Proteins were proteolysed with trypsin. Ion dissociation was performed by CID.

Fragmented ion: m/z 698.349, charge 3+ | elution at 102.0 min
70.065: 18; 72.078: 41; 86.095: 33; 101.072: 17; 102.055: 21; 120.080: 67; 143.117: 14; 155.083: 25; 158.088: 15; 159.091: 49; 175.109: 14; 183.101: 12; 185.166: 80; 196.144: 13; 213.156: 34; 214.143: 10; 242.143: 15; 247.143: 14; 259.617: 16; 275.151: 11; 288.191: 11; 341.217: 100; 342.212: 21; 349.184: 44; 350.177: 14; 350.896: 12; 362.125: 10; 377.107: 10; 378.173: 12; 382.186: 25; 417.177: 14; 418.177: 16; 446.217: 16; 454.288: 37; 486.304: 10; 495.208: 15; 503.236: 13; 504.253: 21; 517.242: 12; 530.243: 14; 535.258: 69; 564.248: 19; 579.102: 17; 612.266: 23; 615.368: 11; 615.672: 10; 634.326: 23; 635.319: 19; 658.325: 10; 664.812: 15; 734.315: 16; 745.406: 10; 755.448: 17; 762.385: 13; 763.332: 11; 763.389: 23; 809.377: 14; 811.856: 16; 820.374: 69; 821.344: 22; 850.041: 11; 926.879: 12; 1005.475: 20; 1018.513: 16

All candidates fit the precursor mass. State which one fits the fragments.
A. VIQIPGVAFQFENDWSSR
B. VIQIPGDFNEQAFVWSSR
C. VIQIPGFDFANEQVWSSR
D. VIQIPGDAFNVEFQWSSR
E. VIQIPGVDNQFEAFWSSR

C. The b and y ions that match come to 5 for A, 6 for B, 11 for C, 5 for D and 5 for E.

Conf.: 99%
Ion assignments:
  70.065 imm(P)
  86.095 imm(L/I)
  102.055 imm(E)
  120.080 imm(F)
  159.091 imm(W)
  185.166 a2
  213.156 b2
  259.617 y4-NH3++
  341.217 b3
  349.184 y3
  417.177 internal PGFD
  446.217 y7++
  503.236 y8++
  517.242 y4-H2O
  530.243 y9-NH3++
  535.258 y4
  634.326 y5
  755.448 b7
  762.385 y6
  763.332 y13-NH3++
  811.856 y14-NH3++
  820.374 y14++
  1005.475 y8